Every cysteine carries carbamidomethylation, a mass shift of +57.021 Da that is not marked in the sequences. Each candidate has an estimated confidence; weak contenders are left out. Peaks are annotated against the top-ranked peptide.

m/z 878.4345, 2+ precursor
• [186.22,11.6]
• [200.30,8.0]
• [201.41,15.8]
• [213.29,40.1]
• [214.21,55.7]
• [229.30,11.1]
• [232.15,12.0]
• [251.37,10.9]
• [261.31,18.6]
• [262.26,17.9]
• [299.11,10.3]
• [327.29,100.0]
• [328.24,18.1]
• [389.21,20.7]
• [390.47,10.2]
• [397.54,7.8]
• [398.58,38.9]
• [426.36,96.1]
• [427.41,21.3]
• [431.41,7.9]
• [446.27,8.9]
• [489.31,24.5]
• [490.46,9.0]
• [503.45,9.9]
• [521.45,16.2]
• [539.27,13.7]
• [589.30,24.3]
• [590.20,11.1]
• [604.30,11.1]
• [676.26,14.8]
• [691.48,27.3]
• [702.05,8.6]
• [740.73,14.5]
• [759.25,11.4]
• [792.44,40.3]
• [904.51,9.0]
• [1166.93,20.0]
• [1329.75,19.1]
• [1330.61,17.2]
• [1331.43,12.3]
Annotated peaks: 214.21 is b2; 792.44 is y7; 691.48 is y6; 489.31 is y4; 1329.75 is y12; 328.24 is b3; 262.26 is y2; 1330.61 is y12 13C; 186.22 is a2; 604.30 is y5; 490.46 is y4 13C; 446.27 is y8^2+
Suggested sequence: [Carbamyl]-AVNVYSTSVTSDNLSR
Match confidence: good
Next best: none close
Modified residues: carbamylation on the N-terminus
Calculated mass: 1754.8435 Da
Error: +6.2 ppm
Explained intensity: 30%
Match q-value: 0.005
Observed mass: 1754.854 Da
Stretches of unproven order: A1-V2, Y5-S8, N13-L14, S15-R16

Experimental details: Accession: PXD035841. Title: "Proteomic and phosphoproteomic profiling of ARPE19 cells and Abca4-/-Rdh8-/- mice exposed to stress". The study covers Homo sapiens and Mus musculus. Conditions of this sample: genotype: Abca4-/-Rdh8-/- double knockout; material: retina. The digest was prepared with trypsin. Mass spectrometer Orbitrap Fusion Lumos, fragmentation HCD. Fragments were measured at unit resolution, so match them within 0.5 m/z.